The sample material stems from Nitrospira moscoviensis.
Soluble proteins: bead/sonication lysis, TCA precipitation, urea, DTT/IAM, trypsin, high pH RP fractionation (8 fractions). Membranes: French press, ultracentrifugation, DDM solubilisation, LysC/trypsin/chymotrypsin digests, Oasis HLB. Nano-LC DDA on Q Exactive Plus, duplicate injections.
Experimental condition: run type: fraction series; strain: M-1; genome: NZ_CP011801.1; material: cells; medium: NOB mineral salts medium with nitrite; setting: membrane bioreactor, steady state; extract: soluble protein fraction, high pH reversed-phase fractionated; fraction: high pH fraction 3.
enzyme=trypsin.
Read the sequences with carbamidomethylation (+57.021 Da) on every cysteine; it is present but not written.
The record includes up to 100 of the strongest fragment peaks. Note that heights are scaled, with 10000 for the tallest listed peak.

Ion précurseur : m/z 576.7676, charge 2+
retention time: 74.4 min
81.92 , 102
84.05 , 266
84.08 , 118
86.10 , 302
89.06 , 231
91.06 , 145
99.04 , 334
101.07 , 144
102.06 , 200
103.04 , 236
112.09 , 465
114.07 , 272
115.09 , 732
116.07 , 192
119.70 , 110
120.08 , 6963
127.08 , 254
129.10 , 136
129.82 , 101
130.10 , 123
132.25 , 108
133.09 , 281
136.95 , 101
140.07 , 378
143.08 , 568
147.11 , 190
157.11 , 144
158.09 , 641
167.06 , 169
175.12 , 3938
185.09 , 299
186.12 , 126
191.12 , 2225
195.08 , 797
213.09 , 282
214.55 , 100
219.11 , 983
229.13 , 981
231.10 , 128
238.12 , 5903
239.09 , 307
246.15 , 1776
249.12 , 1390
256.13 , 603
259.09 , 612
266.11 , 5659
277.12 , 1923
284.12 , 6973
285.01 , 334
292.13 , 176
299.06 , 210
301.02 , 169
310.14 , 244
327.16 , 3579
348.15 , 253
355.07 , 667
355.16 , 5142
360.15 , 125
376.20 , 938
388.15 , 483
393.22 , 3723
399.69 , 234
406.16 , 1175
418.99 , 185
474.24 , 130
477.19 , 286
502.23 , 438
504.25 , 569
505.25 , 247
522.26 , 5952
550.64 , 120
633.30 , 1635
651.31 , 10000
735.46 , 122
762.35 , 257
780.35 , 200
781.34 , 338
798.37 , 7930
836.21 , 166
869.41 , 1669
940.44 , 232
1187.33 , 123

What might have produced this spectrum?
[-17.0265]-QTAAFEEFAR
Probability correct: 0.99

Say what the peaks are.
{"175.12": "y1", "246.15": "y2", "393.22": "y3", "522.26": "y4", "651.31": "y5", "798.37": "y6", "399.69": "y6++", "869.41": "y7", "940.44": "y8", "213.09": "b2", "284.12": "b3", "355.16": "b4", "502.23": "b5", "157.11": "y1-H2O", "158.09": "y1-NH3", "229.13": "y2-NH3", "376.20": "y3-NH3", "504.25": "y4-H2O", "633.30": "y5-H2O", "781.34": "y6-NH3", "195.08": "b2-H2O", "266.11": "b3-H2O", "84.05": "a1", "185.09": "a2", "256.13": "a3", "327.16": "a4", "474.24": "a5", "115.09": "AA-CO internal", "143.08": "AA internal", "191.12": "AF-CO internal", "219.11": "AF internal", "231.10": "EE-CO internal", "249.12": "FE-CO internal", "259.09": "EE internal", "277.12": "FE internal", "348.15": "AFE internal", "388.15": "FEE-H2O internal", "406.16": "FEE internal", "477.19": "AFEE internal", "101.07": "Imm-Q", "102.06": "Imm-E", "112.09": "Imm-R-NH3", "120.08": "Imm-F"}

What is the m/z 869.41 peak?
It is y7 at m/z 869.41: the last 7 residues (AFEEFAR), charge 1+.